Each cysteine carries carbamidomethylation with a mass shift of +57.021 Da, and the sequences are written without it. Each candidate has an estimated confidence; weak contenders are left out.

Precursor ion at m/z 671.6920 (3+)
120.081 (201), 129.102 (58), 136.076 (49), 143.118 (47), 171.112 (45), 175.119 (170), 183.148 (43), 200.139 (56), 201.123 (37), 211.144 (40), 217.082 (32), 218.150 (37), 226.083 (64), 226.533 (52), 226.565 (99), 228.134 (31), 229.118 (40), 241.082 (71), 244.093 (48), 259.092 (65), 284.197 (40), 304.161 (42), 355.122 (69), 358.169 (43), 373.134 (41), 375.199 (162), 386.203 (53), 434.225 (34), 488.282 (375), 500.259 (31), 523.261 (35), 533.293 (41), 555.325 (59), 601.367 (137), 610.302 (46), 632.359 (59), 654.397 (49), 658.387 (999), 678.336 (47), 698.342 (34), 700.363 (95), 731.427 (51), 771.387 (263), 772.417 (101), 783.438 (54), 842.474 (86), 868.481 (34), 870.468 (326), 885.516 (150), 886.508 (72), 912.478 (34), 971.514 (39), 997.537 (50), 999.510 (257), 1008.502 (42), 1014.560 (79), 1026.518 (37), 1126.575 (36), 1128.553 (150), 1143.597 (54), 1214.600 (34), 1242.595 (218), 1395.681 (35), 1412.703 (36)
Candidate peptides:
#1 TDVRVEAVEENLGILAER [firm, 99%]
Modifications: none; Elemental formula: C85H145N25O31; Mass error: +0.2 ppm; Matched intensity: 73%; Bond coverage: 13 of 17; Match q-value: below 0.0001; Source protein: S-layer protein (Ferpe_1923, H9UEM9); Position in protein: 341-358; Measured neutral mass: 2012.054 Da
Ions assigned: internal AV-CO at 143.118, internal AV at 171.112, y1 at 175.119, internal NL-CO at 200.139, internal VE-CO at 201.123, b2 at 217.082, internal EN-H2O at 226.083, internal NL at 228.134, internal VE at 229.118, internal EE-H2O at 241.082, internal EN at 244.093, internal EE at 259.092, internal LGI at 284.197, y2 at 304.161, internal EEN-H2O at 355.122, y3-NH3 at 358.169, internal EEN at 373.134, y3 at 375.199, b7++ at 386.203, y4 at 488.282, b9++ at 500.259, y5 at 601.367, y6 at 658.387, b13-NH3++ at 698.342, b6 at 700.363, a8 at 842.474, y8-NH3 at 868.481, b8 at 870.468, y8 at 885.516, a9 at 971.514, y9-NH3 at 997.537, b9 at 999.510, y9 at 1014.560, y10-NH3 at 1126.575, b10 at 1128.553, y10 at 1143.597, a11 at 1214.600, b11 at 1242.595, b13-NH3 at 1395.681, b13 at 1412.703

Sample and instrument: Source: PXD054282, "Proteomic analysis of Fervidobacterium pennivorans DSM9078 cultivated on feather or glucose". Organism: Fervidobacterium pennivorans DSM 9078. Sample conditions: strain: DSM 9078; genome: CP003260. The protein sample was treated with trypsin for digestion. Mass spectrometer: Orbitrap Exploris 480.